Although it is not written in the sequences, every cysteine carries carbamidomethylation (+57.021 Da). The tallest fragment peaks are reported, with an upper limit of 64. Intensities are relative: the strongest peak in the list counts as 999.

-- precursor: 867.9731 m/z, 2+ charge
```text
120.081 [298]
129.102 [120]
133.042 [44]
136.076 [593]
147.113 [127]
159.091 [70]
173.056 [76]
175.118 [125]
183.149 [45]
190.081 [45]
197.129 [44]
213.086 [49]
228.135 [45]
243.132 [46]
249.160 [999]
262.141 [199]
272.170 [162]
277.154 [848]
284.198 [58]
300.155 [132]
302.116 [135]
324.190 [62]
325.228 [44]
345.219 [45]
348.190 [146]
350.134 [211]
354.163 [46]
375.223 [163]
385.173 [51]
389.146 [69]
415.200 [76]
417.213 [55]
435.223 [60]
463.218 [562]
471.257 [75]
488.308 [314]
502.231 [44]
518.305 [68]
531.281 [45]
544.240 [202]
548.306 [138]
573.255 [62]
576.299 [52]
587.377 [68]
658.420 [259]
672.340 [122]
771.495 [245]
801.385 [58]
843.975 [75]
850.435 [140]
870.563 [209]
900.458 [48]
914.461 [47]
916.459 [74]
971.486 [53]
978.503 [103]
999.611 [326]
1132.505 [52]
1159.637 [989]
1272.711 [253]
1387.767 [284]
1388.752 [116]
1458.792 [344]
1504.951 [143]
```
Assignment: LYADICEVLAVLLDK, probability 99%
Formula: C79H131N17O24S
Calculated mass: 1733.9274 Da
Precursor error: +2.5 ppm
Share of listed intensity explained: 72%
Bond coverage: 13 of 14
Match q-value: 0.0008
Order taken from the database: L1-Y2
Assignments: {"147.113": "y1", "262.141": "y2", "375.223": "y3", "488.308": "y4", "587.377": "y5", "658.420": "y6", "771.495": "y7", "870.563": "y8", "999.611": "y9", "1159.637": "y10", "1272.711": "y11", "1387.767": "y12", "1458.792": "y13", "277.154": "b2", "348.190": "b3", "463.218": "b4", "576.299": "b5", "129.102": "y1-H2O", "249.160": "a2", "435.223": "a4", "548.306": "a5", "284.198": "internal VLA", "300.155": "internal ADI", "350.134": "internal YAD", "389.146": "internal DIC", "502.231": "internal ICEV", "133.042": "immonium C(cam)", "136.076": "immonium Y"}

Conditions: The material is from Arabidopsis thaliana. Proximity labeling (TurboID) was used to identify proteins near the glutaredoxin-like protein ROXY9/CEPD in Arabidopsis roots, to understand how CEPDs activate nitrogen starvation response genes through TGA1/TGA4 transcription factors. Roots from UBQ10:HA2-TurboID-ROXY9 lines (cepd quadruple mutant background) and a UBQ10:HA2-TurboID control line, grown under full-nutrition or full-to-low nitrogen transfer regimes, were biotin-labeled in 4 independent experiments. Experimental condition: strain: Col-0; material: root; treatment: biotin 150 µM, 1 h; extract: streptavidin pull-down of biotinylated proteins. The peptides come from proteins digested with trypsin. Acquisition was done on Q Exactive HF. Multiply charged fragments may be listed at their singly charged m/z, since the data were charge-deconvoluted.